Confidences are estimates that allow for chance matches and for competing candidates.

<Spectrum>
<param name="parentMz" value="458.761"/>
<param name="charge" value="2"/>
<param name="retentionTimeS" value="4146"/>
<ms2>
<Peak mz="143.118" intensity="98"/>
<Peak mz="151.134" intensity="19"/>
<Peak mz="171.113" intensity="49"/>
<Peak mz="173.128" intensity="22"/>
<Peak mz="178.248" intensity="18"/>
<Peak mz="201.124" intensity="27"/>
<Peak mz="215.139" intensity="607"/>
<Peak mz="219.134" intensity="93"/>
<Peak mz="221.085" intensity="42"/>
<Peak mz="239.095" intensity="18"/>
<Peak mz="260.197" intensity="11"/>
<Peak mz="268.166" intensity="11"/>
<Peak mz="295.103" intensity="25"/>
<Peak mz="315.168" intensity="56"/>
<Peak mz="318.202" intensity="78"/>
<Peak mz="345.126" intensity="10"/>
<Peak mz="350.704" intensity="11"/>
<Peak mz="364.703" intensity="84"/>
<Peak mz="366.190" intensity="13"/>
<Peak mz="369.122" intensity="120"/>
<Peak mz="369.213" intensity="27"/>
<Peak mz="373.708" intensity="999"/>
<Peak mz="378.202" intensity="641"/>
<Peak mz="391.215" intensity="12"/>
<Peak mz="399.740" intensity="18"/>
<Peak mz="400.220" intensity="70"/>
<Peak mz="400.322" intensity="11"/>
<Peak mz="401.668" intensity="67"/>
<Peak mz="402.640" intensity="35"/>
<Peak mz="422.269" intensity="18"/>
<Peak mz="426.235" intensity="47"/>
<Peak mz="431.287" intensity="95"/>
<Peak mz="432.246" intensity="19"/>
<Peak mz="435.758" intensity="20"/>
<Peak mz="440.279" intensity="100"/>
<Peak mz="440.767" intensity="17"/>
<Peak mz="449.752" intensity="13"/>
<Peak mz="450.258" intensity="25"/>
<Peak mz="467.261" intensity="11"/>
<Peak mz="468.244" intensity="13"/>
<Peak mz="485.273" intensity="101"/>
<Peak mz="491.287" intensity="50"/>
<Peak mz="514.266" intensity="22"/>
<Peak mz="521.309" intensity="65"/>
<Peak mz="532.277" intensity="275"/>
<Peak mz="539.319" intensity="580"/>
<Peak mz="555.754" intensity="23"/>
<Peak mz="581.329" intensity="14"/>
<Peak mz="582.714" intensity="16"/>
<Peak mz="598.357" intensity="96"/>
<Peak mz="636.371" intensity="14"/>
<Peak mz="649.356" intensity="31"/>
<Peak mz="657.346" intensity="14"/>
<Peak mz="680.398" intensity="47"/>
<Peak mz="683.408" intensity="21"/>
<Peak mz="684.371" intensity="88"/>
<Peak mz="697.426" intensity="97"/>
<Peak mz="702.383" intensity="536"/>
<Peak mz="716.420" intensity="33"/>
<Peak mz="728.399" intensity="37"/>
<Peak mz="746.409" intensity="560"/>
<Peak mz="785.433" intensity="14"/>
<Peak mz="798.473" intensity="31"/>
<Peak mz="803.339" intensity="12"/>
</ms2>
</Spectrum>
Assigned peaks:
378.20 y3
215.14 y2
539.32 b6
746.41 y7
702.38 b7
532.28 internal PGTLY
143.12 a2
684.37 b7-H2O
521.31 b6-H2O
491.29 y4
171.11 b2
426.24 b5
728.40 y7-H2O
649.36 y6
369.21 internal LPGT
449.75 precursor-H2O^2+
268.17 b3
Suggested sequence: GLPGTLYPV
ID confidence: firm
Alternatives: none in contention
Modified residues: none; Calculated monoisotopic mass: 915.5066 Da; Bonds covered: 5 of 8; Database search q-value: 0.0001; Source protein: DNA-binding protein Ikaros (IKZF1, Q13422); Protein positions: 231-239; Organism: Homo sapiens; Order not shown by the fragments: G1-L2, G4-T5, P8-V9

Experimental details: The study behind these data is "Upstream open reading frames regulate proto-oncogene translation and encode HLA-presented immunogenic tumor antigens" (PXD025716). Species of origin: Homo sapiens. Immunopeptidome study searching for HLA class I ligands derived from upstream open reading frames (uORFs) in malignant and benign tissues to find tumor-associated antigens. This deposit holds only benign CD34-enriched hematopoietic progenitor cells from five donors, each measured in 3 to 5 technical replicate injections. Recorded for this sample: material: CD34-enriched hematopoietic progenitor cells from mobilized blood; clinical group: benign (no hematological malignancy); extract: HLA class I peptides (W6/32 immunoaffinity); method: nano-LC-MS/MS, Orbitrap Fusion Lumos, CID, positive. Take into account that no protease digestion was applied to these peptides. The peptide ions were fragmented by CID.